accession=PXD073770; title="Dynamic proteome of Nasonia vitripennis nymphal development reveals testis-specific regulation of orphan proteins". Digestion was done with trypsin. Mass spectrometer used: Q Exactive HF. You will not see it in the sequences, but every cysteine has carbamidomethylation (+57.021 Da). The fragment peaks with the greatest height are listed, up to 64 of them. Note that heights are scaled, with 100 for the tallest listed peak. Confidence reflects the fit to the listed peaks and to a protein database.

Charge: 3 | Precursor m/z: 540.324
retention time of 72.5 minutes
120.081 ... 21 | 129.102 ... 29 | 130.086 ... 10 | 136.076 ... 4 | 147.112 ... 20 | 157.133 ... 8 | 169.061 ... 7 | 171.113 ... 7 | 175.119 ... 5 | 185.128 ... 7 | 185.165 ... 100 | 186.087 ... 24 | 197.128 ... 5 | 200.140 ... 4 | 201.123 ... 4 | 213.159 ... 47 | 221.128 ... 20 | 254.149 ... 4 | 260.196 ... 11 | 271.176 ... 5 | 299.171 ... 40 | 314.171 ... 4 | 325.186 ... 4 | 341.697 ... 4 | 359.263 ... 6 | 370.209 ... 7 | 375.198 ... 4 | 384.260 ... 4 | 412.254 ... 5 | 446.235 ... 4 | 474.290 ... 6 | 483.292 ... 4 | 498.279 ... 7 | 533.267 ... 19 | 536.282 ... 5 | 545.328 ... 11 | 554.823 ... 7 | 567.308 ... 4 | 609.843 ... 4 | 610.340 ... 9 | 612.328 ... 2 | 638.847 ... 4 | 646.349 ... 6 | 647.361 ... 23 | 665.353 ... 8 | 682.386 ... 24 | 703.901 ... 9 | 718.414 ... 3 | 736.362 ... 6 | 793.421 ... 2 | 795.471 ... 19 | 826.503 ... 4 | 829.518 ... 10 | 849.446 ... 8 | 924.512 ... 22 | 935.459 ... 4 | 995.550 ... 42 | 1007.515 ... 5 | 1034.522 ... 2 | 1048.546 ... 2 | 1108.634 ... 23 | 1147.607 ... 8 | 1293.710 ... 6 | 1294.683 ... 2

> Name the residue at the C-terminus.
K, lysine.

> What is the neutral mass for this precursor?
Subtract 1.00728 from the m/z and multiply the result by 3: 1617.950 Da.

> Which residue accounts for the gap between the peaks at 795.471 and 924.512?
They sit 129.041 apart, and that matches glutamate (E) (residue mass 129.043).

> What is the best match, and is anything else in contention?
IVIGQLAEIHADVLK 99%

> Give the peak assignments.
147.112 y1, 260.196 y2, 359.263 y3, 474.290 y4, 545.328 y5, 682.386 y6, 341.697 y6++, 795.471 y7, 924.512 y8, 995.550 y9, 498.279 y9++, 1108.634 y10, 554.823 y10++, 1293.710 y12, 647.361 y12++, 703.901 y13++, 213.159 b2, 129.102 y1-H2O, 130.086 y1-NH3, 609.843 y11-H2O++, 610.340 y11-NH3++, 638.847 y12-NH3++, 185.165 a2, 157.133 int(LA-CO), 171.113 int(IG), 185.128 int(LA), 186.087 int(GQ), 299.171 int(IGQ), 314.171 int(LAE), 370.209 int(GQLA), 412.254 int(IGQL)